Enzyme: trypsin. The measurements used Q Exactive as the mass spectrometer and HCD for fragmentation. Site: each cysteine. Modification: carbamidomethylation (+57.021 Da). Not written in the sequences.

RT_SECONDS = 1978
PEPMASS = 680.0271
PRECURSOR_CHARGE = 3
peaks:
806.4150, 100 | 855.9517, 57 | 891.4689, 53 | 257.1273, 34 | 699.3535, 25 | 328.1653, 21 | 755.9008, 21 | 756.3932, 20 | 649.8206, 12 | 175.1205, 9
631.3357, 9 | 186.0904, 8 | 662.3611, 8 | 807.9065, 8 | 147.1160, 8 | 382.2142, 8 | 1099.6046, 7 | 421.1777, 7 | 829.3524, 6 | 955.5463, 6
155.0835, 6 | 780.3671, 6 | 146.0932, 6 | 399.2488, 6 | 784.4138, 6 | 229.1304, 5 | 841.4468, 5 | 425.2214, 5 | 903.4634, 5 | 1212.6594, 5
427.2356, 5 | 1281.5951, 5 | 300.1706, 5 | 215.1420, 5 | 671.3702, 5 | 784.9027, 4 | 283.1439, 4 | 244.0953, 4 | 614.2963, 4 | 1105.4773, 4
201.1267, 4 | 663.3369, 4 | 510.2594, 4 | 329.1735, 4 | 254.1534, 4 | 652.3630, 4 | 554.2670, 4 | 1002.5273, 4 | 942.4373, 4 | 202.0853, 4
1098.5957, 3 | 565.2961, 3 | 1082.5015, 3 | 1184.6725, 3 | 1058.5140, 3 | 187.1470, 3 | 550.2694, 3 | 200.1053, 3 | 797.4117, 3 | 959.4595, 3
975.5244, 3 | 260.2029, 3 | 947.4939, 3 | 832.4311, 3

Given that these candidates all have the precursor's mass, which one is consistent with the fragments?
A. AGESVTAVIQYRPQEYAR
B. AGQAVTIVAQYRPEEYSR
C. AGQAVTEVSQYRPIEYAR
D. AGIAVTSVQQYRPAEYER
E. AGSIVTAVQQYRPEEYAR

B; AGQAVTIVAQYRPEEYSR. Count the b and y ions that match: 1 for A, 15 for B, 9 for C, 1 for D and 1 for E.

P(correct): 0.99
Annotation: 175.12 -> y1, 186.09 -> GQ internal, 187.15 -> TI-CO internal, 200.11 -> QA internal, 201.13 -> VT internal, 215.14 -> TI internal, 229.13 -> a3, 257.13 -> b3, 300.17 -> a4, 328.17 -> b4, 425.22 -> y3, 427.24 -> b5, 510.26 -> b6-H2O, 550.27 -> y8²⁺, 554.27 -> y4, 614.30 -> y9²⁺, 649.82 -> y10²⁺, 699.35 -> y11²⁺, 755.90 -> y12²⁺, 780.37 -> y6, 797.41 -> y13-H2O²⁺, 806.42 -> y13²⁺, 855.95 -> y14²⁺, 891.47 -> y15²⁺, 1082.50 -> y8-NH3, 1281.60 -> y10-NH3